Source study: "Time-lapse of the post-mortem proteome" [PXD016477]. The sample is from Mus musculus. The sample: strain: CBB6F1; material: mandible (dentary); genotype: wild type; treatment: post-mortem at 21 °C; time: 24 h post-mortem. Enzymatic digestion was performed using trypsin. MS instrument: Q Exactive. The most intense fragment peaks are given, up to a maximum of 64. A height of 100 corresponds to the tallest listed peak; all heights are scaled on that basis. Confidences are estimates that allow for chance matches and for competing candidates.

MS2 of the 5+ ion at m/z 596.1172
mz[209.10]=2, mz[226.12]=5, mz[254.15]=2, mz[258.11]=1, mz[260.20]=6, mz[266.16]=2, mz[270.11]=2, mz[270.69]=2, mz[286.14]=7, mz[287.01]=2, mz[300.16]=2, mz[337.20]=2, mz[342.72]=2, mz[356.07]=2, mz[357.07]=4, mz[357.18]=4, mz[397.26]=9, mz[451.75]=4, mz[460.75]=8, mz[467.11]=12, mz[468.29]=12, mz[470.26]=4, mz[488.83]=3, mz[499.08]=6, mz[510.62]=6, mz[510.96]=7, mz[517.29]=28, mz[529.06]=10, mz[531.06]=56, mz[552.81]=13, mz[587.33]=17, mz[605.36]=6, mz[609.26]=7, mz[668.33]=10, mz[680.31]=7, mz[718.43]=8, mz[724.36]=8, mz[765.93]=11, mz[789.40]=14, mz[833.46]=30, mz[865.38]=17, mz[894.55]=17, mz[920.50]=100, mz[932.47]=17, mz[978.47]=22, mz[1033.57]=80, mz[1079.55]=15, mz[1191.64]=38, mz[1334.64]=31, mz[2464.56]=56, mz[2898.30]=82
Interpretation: VADALANAAGHLDDLPGALSALSDLHAHKL
Confidence: 0.99
Mods: none
Elemental formula: C130H210N38O42
Calculated mass: 2975.5465 Da
Cleavages seen: 15 of 29
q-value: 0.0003
Peptide ends: one end was not made by the enzyme
Order taken from the database: V1-D3, A6-D14, P16-L19, K29-L30
Identified fragments:
ion	m/z
y2	260.20
y3	397.26
y4	468.29
y5	605.36
y6	718.43
y7	833.46
y8	920.50
y8 2+	460.75
y9	1033.57
y9 2+	517.29
y10 2+	552.81
y11	1191.64
y15 3+	510.62
b3	286.14
b4	357.18
b5	470.26
b14	1334.64
b15 2+	724.36
y8-H2O 2+	451.75
y11-H2O 2+	587.33
internal HA	209.10
internal PGA	226.12
internal ADA	258.11
internal HK	266.16
internal DAL	300.16
internal AHK	337.20
y15 3+ isotope	510.96